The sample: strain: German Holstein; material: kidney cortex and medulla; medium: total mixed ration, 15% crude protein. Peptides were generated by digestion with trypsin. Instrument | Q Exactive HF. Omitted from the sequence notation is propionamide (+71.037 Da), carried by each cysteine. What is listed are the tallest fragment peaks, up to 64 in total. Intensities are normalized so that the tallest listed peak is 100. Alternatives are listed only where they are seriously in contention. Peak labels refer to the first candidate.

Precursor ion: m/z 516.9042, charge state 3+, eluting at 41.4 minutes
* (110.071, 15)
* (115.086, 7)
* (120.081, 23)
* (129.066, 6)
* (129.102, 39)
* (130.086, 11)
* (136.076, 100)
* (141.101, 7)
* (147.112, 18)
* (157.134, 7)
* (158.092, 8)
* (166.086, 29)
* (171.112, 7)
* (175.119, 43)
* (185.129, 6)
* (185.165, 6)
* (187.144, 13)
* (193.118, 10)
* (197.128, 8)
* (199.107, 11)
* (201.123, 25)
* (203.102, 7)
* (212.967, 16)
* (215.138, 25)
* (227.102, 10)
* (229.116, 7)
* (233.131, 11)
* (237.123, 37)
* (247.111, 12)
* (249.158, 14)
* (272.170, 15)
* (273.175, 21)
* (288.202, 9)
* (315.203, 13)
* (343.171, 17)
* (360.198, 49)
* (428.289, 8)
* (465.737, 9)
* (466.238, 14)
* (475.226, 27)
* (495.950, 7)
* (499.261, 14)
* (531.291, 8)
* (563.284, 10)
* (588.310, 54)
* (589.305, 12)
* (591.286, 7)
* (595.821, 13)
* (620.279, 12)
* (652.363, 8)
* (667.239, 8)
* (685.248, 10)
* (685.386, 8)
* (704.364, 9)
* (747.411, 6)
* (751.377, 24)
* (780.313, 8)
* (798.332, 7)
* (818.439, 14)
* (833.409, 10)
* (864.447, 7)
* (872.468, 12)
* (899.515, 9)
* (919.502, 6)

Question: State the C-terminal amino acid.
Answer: R = arginine.

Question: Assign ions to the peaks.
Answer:
| m/z | ion |
|---|---|
| 175.119 | y1 |
| 360.198 | y3 |
| 475.226 | y4 |
| 588.310 | y5 |
| 751.377 | y6 |
| 685.248 | b6 |
| 798.332 | b7 |
| 158.092 | y1-NH3 |
| 343.171 | y3-NH3 |
| 667.239 | b6-H2O |
| 237.123 | a2 |
| 201.123 | int(LD-CO) |
| 229.116 | int(LD) |
| 136.076 | immonium Y |

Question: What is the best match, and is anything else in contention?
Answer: TYGESM[Oxidation]LYLDGQR
Estimated probability: 0.99

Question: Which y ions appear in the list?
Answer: y1, y3, y4, y5 and y6.